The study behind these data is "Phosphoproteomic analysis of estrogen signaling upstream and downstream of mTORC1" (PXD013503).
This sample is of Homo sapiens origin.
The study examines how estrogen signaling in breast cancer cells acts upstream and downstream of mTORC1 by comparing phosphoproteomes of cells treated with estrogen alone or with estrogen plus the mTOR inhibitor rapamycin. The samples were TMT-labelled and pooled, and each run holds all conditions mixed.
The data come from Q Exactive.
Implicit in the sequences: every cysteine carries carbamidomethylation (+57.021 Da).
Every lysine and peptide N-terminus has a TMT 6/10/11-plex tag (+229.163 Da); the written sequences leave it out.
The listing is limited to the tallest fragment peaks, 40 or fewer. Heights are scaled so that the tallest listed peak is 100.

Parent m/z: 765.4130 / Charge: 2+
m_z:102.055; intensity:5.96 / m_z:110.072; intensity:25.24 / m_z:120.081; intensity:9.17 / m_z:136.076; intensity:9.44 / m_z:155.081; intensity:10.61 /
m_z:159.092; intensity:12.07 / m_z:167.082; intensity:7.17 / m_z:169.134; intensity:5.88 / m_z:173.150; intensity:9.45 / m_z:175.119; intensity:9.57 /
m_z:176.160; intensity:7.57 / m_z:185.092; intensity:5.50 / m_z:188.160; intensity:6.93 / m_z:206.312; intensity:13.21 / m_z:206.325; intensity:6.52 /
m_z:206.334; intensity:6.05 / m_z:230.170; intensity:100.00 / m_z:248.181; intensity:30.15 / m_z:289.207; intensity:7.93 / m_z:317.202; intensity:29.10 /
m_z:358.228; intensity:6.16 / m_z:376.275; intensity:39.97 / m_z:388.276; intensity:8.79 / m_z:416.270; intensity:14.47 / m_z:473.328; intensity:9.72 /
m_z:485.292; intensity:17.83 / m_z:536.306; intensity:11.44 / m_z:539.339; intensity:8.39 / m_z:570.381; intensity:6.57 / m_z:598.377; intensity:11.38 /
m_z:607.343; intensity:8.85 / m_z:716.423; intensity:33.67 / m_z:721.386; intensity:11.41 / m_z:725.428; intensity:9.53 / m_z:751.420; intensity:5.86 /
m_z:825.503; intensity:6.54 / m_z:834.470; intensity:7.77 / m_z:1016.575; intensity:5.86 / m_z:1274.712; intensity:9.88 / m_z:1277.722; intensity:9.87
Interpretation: SVS[Phospho]LLNACK (99%)
Modifications: phosphorylation on S3 | Monoisotopic mass: 1528.8090 Da | Precursor mass error: +1.6 ppm | Explained intensity: 56% | Bond coverage: 7 of 8 | Observed mass: 1528.811 Da | Order taken from the database: S3-L4
Annotated peaks: cleaved tag 230.170, a1 289.207, b1 317.202, y1 376.275, a2 388.276, b2 416.270, b3-H3PO4 485.292, y2 536.306, b4-H3PO4 598.377, y3 607.343, precursor-H3PO4^2+ 716.423, y4 721.386, b6-H3PO4 825.503, y5 834.470, y7-H3PO4 1016.575